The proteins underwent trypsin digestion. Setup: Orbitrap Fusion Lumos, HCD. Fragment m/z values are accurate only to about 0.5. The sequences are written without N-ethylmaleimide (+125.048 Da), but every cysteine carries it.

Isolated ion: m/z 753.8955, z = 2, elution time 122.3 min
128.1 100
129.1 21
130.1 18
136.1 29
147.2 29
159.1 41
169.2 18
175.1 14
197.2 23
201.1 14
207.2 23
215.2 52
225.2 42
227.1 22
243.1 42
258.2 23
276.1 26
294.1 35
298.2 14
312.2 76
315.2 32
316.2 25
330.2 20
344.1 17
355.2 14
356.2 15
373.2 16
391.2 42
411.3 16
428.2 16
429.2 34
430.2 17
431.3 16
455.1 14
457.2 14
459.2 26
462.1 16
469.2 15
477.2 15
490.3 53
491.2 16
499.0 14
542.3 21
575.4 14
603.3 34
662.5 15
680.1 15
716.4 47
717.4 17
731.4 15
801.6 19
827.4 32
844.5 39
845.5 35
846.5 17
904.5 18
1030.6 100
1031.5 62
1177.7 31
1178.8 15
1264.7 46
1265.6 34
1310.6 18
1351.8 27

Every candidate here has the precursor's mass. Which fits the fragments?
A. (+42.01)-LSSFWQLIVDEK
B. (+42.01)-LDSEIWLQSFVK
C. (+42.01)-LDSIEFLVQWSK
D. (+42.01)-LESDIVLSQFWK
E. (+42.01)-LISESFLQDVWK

A

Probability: 85%
Fragment assignments: 1030.6 (y8) | 128.1 (a1) | 312.2 (b3-H2O) | 1031.5 (y8 iso1) | 490.3 (y4) | 215.2 (a2) | 716.4 (y6) | 1264.7 (y10) | 391.2 (y3) | 243.1 (b2) | 225.2 (b2-H2O) | 159.1 (Imm-W) | 844.5 (y7) | 1265.6 (y10 iso1) | 603.3 (y5) | 1177.7 (y9) | 147.2 (y1) | 1351.8 (y11) | 276.1 (y2) | 459.2 (b4-H2O) | 258.2 (y2-H2O) | 330.2 (b3) | 904.5 (b7) | 717.4 (y6 iso1) | 491.2 (y4 iso1) | 373.2 (y3-H2O) | 1178.8 (y9 iso1) | 477.2 (b4)